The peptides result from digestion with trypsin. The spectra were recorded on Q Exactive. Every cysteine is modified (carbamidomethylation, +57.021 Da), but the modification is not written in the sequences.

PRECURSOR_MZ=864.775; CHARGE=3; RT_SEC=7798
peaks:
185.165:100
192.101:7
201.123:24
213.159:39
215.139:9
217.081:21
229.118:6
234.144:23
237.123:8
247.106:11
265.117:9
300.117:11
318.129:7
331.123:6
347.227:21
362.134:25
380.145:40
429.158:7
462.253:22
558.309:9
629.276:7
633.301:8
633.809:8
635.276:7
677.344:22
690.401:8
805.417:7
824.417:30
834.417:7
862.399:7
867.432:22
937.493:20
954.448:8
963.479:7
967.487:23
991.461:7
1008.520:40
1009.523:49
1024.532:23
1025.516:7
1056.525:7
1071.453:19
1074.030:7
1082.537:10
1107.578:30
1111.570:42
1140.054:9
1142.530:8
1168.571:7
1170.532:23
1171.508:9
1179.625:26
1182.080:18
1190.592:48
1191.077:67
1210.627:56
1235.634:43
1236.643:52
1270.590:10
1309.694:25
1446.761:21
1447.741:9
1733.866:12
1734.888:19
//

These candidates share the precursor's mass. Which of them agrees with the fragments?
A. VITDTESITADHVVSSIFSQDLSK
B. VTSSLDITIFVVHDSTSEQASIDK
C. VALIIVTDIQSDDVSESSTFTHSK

A, sequence VITDTESITADHVVSSIFSQDLSK.

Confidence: 99%
Assignments: 185.165 [a2], 201.123 [int. SI], 213.159 [b2], 215.139 [int. IT], 217.081 [int. TD], 229.118 [int. DL], 234.144 [y2], 300.117 [int. TDT-H2O], 318.129 [int. TDT], 331.123 [int. SQD], 347.227 [y3], 462.253 [y4], 633.301 [b12-H2O^2], 633.809 [b12-H2O^2+i], 677.344 [y6], 824.417 [y7], 867.432 [y16^2], 937.493 [y8], 967.487 [y18^2], 1024.532 [y9], 1074.030 [y20-NH3^2], 1082.537 [y20^2], 1111.570 [y10], 1140.054 [y21^2], 1182.080 [y22-NH3^2], 1190.592 [y22^2], 1210.627 [y11], 1309.694 [y12], 1446.761 [y13], 1733.866 [y16]